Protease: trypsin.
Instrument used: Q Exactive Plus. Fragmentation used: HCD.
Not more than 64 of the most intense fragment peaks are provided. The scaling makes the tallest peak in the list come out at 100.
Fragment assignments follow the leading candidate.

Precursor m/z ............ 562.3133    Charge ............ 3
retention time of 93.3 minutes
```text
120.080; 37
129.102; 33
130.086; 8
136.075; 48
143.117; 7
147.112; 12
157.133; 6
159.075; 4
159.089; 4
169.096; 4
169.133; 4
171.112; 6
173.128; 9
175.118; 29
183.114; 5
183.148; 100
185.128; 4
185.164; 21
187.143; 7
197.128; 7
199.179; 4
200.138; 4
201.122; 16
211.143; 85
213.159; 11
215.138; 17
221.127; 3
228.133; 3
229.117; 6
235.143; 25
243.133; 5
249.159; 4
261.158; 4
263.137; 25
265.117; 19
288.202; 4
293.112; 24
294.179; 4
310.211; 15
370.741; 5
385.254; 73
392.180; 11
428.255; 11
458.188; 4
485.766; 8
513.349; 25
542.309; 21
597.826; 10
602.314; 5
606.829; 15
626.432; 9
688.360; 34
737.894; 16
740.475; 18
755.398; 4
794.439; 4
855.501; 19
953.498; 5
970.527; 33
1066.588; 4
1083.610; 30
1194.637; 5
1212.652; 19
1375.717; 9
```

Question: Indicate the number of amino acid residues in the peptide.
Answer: It contains 14 residues.

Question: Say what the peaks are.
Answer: [(175.118, "y1 +R"), (288.202, "y2 +I"), (385.254, "y3 +P"), (513.349, "y4 +K"), (626.432, "y5 +L"), (740.475, "y6 +N"), (370.741, "y6++"), (855.501, "y7 +D"), (428.255, "y7++"), (970.527, "y8 +D"), (485.766, "y8++"), (1083.610, "y9 +L"), (542.309, "y9++"), (1212.652, "y10 +E"), (606.829, "y10++"), (1375.717, "y11 +Y"), (688.360, "y11++"), (737.894, "y12++ +V"), (794.439, "y13++ +L"), (211.143, "b2 +PL"), (310.211, "b3 +V"), (602.314, "b5 +YE"), (953.498, "y8-NH3"), (1066.588, "y9-NH3"), (1194.637, "y10-H2O"), (597.826, "y10-H2O++"), (183.148, "a2"), (185.164, "int LV-CO"), (200.138, "int NL-CO"), (201.122, "int LD-CO"), (213.159, "int LV"), (215.138, "int EL-CO"), (228.133, "int NL"), (229.117, "int LD"), (235.143, "int VY-CO"), (243.133, "int EL"), (263.137, "int VY"), (265.117, "int YE-CO"), (293.112, "int YE"), (392.180, "int VYE"), (458.188, "int LDDN"), (136.075, "Y immonium")]

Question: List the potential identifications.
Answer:
1) PLVYELDDNLKPIR | 0.99

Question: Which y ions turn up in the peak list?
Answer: y1, y2, y3, y4, y5, y6, y7, y8, y9, y10, y11, y12 and y13.